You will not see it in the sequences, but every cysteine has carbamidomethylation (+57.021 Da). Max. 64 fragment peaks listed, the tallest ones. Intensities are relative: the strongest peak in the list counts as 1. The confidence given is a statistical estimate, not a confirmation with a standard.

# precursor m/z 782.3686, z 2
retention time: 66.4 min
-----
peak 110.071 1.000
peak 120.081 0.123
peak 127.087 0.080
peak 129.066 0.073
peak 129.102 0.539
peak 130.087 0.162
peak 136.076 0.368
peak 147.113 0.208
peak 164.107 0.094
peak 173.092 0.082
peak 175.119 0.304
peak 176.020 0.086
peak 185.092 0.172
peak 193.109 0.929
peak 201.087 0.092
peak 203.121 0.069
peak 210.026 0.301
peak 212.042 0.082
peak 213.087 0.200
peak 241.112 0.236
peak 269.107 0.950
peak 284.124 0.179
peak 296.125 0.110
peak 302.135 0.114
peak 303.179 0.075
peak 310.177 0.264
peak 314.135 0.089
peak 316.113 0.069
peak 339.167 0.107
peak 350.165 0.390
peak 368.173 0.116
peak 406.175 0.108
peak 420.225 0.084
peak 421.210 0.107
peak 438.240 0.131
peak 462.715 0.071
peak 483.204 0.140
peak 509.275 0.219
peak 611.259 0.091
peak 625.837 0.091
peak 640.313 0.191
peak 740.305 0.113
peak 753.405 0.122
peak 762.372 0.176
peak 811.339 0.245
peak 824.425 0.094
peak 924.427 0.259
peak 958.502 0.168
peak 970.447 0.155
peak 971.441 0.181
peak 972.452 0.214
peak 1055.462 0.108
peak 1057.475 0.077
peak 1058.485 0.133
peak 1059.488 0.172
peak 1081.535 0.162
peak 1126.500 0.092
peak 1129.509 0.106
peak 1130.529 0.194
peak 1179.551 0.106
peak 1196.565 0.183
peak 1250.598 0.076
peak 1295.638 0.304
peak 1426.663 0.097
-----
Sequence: HMVDGAEALMAQYK
Probability: 0.99
Runners-up: nothing close
Mods: none
Molecular formula: C67H106N18O21S2
Monoisotopic mass: 1562.7221 Da
Explained intensity: 60%
Backbone bonds with an ion: 12 of 13
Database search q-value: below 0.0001
Identified fragments:
147.113: y1
310.177: y2
438.240: y3
509.275: y4
640.313: y5
753.405: y6
824.425: y7
1081.535: y10
1196.565: y11
1295.638: y12
1426.663: y13
269.107: b2
368.173: b3
483.204: b4
611.259: b6
740.305: b7
811.339: b8
406.175: b8(2+)
924.427: b9
462.715: b9(2+)
1055.462: b10
1126.500: b11
129.102: y1-H2O
130.087: y1-NH3
420.225: y3-H2O
421.210: y3-NH3
1179.551: y11-NH3
350.165: b3-H2O
241.112: a2
129.066: int. GA
173.092: int. AE-CO
201.087: int. AE
110.071: imm. H
136.076: imm. Y

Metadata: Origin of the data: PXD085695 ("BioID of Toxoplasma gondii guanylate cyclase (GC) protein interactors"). Sample origin: Toxoplasma gondii RH. The study looks for proteins that interact with the Toxoplasma gondii guanylate cyclase (GC) complex using BioID proximity labeling. Tachyzoites expressing endogenously tagged GC-BirA-3HA and parental untagged tachyzoites were labeled with biotin, and biotinylated proteins were captured on streptavidin beads and identified by LC-MS/MS, with two biological replicates per line. Recorded for this sample: strain: RH; material: tachyzoites (purified from human foreskin fibroblasts); treatment: biotin 160 µM; time: 18 h; medium: D10 medium on human foreskin fibroblasts; extract: streptavidin pull-down of biotinylated proteins, on-bead trypsin digest. Cleaved with trypsin. MS/MS acquired on Q Exactive.